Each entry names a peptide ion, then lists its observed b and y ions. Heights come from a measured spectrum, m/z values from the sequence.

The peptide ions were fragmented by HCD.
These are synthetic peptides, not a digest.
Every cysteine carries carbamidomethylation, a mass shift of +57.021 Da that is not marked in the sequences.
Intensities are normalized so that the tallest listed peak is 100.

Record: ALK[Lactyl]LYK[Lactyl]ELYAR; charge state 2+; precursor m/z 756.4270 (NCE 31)
1014.525,100 y7+
385.245,93 b3+
1127.609,60 y8+
851.462,44 y6+
175.119,40 y1+
409.219,26 y3+
651.346,25 y5+
185.128,20 b2+
246.156,20 y2+
522.303,17 y4+
1327.726,14 y9+
498.329,9 b4+
664.366,8 y9++
507.766,5 y7++
1103.635,3 b8+
861.508,2 b6+
564.308,2 y8++
633.853,2 b9++
661.392,2 b5+
1440.810,1 y10+
1337.735,1 b10+
331.200,1 b5++
426.235,1 y6++

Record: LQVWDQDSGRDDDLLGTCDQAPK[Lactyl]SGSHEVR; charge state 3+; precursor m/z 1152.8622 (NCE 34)
1068.543,100 y9+
242.150,69 b2+
534.775,30 y9++
771.374,30 y7+
1139.580,28 y10+
341.218,19 b3+
1267.639,14 y11+
684.342,13 y6+
274.187,12 y2+
175.119,10 y1+
971.490,10 y8+
1530.646,10 b13+
1382.666,7 y12+
403.230,6 y3+
627.321,5 y5+
1643.730,5 b14+
1672.248,5 y29++
1700.766,5 y15+
1756.814,5 b15+
1813.850,5 y16+
540.289,5 y4+
527.298,3 b4+
822.368,3 b14++
850.886,3 y15++
570.294,3 y10++

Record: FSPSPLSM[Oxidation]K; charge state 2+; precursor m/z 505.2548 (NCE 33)
591.317,100 y5+
388.205,57 y7++
775.402,45 y7+
678.349,34 y6+
147.113,30 y1+
296.162,29 y5++
235.108,21 b2+
381.180,15 y3+
294.148,6 y2+
862.434,6 y8+
494.264,6 y4+
431.721,6 y8++
339.678,3 y6++

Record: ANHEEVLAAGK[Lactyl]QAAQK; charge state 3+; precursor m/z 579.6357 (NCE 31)
802.442,100 y7+
680.300,98 b6+
873.479,62 y8+
793.384,57 b7+
545.304,54 y5+
864.421,47 b8+
417.246,45 y4+
147.113,45 y1+
581.231,44 b5+
944.516,40 y9+
346.208,34 y3+
745.420,24 y6+
275.171,22 y2+
437.243,20 y8++
935.458,20 b9+
401.725,17 y7++
452.189,13 b4+
397.196,12 b7++
323.146,10 b3+
373.214,9 y6++
432.714,9 b8++
992.480,8 b10+
472.762,6 y9++
696.349,6 b13++
660.831,4 b12++
340.654,4 b6++
291.119,3 b5++
468.233,3 b9++
1192.596,3 b11+
1057.600,2 y10+
596.801,2 b11++
731.868,1 b14++
273.156,1 y5++
186.087,1 b2+
1285.711,1 y12+
496.743,1 b10++

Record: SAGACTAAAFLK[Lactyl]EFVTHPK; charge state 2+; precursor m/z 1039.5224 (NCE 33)
244.166,100 y2+
1388.757,90 y11+
216.098,73 b3+
1317.720,73 y10+
1057.568,71 y8+
1459.794,67 y12+
287.135,65 b4+
1170.652,57 y9+
381.224,56 y3+
482.272,53 y4+
1530.832,46 y13+
857.452,44 y7+
728.409,31 y6+
1631.879,26 y14+
147.113,25 y1+
581.341,22 y5+
159.076,21 b2+

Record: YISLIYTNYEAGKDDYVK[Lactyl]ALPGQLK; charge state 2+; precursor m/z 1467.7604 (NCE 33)
542.330,100 y5+
277.155,22 b2+
364.187,21 b3+
477.271,21 b4+
655.414,19 y6+
926.567,14 y8+
1331.652,12 b11+

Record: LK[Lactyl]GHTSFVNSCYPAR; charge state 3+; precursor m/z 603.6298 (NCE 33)
343.209,100 y3+
506.272,82 y4+
843.436,56 b7+
942.504,36 b8+
175.119,35 y1+
696.367,25 b6+
348.687,21 b6++
422.222,17 b7++
508.288,16 b4+
609.336,13 b5+
314.207,11 b2+
1056.547,11 b9+
528.777,10 b9++
172.108,9 y3++
246.156,8 y2+
572.293,8 b10++
305.171,7 b5++
471.756,6 b8++
254.648,4 b4++
371.229,4 b3+
253.640,3 y4++
748.341,2 y13++
1495.675,2 y13+

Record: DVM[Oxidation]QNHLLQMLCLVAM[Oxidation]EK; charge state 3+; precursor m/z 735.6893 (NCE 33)
1095.525,100 b9+
494.228,100 y4+
593.296,91 y5+
967.467,83 b8+
995.983,83 y16++
706.380,69 y6+
1226.566,54 b10+
548.266,54 b9++
854.383,50 b7+
423.191,44 y3+
741.298,29 b6+
276.155,26 y2+
215.103,25 b2+
613.786,24 b10++
147.113,19 y1+
1339.650,17 b11+
484.237,16 b8++
362.138,14 b3+
212.099,12 y3++
427.695,7 b7++
670.328,7 b11++
371.153,7 b6++
297.152,3 y5++

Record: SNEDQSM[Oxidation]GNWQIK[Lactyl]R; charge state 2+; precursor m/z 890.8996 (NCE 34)
973.521,100 y7+
175.119,93 y1+
375.235,80 y2+
488.319,67 y3+
802.457,63 y5+
202.082,60 b2+
1207.589,48 y9+
616.378,46 y4+
1120.557,25 y8+
916.500,23 y6+
331.125,22 b3+
446.152,22 b4+
1335.647,12 y10+
1450.674,10 y11+
574.210,9 b5+
661.242,7 b6+

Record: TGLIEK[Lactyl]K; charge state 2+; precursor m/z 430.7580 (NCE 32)
589.356,100 y4+
159.076,58 b2+
272.160,56 b3+
476.271,52 y3+
759.461,45 y6+
347.229,44 y2+
702.440,38 y5+
147.113,35 y1+
351.723,6 y5++
385.245,4 b4+
380.234,2 y6++
714.403,2 b6+
295.181,1 y4++

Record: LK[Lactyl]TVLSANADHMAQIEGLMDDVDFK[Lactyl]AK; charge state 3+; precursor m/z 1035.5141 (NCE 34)
314.207,100 b2+
415.255,51 b3+
565.334,49 y4+
418.266,40 y3+
1140.524,38 y9+
1310.630,30 y11+
680.361,26 y5+
1009.484,25 y8+
894.457,24 y7+
218.150,24 y2+
1010.479,22 y17++
1439.672,22 y12+
1239.567,21 y22++
779.430,20 y6+
1552.756,18 y13+
1552.779,18 b14+
514.324,12 b4+
1253.608,12 y10+
147.113,11 y1+
1353.683,9 b12+
1396.167,8 y25++
1751.852,8 y15+
1296.109,7 y23++
712.864,5 b13++
776.882,4 y13++
776.893,4 b14++
1196.051,4 y21++
627.408,3 b5+

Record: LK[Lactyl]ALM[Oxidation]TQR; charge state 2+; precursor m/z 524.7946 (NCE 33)
735.382,100 y6+
551.261,48 y4+
664.345,25 y5+
385.245,22 b3+
314.207,18 b2+
175.119,7 y1+
935.498,1 y7+
498.329,1 b4+
404.225,1 y3+